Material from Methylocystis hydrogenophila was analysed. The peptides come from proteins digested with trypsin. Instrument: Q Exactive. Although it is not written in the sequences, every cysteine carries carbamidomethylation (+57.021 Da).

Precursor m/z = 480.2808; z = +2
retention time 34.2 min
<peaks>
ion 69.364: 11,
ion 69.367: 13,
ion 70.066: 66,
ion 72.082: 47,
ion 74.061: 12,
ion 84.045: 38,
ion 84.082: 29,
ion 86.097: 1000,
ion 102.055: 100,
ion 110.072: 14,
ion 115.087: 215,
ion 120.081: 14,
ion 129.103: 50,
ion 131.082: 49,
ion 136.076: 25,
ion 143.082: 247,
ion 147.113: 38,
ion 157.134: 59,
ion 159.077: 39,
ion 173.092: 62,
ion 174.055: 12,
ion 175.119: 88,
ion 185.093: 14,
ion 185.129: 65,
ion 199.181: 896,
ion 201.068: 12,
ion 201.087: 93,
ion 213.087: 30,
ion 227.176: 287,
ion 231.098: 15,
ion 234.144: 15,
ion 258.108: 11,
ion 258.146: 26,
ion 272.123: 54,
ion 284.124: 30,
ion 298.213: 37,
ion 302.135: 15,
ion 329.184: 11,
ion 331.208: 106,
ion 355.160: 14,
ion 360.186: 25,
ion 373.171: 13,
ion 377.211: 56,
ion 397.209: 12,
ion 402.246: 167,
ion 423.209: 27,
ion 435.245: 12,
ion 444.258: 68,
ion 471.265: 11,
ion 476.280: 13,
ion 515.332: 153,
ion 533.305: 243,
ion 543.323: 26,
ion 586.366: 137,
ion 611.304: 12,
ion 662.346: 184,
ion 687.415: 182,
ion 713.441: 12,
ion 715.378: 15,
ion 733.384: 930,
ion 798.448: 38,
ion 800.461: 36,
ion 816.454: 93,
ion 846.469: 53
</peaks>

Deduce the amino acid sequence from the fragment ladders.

In neutral form, the 2+ precursor at m/z 480.2808 has a mass of 958.547 Da.

y series (read from the C-terminus; start 19.018, water plus a proton):
y1 175.119: +156.101 = R
y3 377.211: +202.092 = possibly A + M, or T + T
y4 476.280: +99.069 = V
y5 533.305: +57.025 = G
y6 662.346: +129.041 = E
y7 733.384: +71.038 = A
y8 846.469: +113.085 = L/I
Step from the last y ion to MH+: 113.09 = L/I

b series, read from the N-terminus, beginning at a proton (1.007):
b2 227.176: +226.169 = a mass that would fit L/I + L/I
b3 298.213: +71.037 = A

These steps get as far as LLAEGV<gap 202.092>R, leaving the gaps open. Mass does not tell L from I, so L stands for either.

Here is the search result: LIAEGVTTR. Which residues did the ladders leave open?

Gap 202.092 -> TT (202.095)
Peptide mass: 958.545 Da (calculated).

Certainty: near certain, 99%
Fragment annotation: 72.08 Imm-V; 74.06 Imm-T; 84.05 Imm-E-H2O; 86.10 Imm-L/I; 102.06 Imm-E; 157.13 int. IA-CO; 173.09 int. AE-CO; 175.12 y_1; 185.13 int. IA; 199.18 a_2; 201.09 int. AE; 227.18 b_2; 258.11 int. AEG; 258.15 int. GVT; 298.21 b_3; 360.19 y_3-NH3; 377.21 y_3; 476.28 y_4; 533.31 y_5; 662.35 y_6; 715.38 y_7-H2O; 733.38 y_7; 846.47 y_8
Likely interfering peptide: AAETALAGVR/2 at m/z 479.77, with 143.08 b_2; 272.12 b_3; 331.21 y_3; 373.17 b_4; 402.25 y_4; 515.33 y_5; 586.37 y_6; 687.42 y_7; 816.45 y_8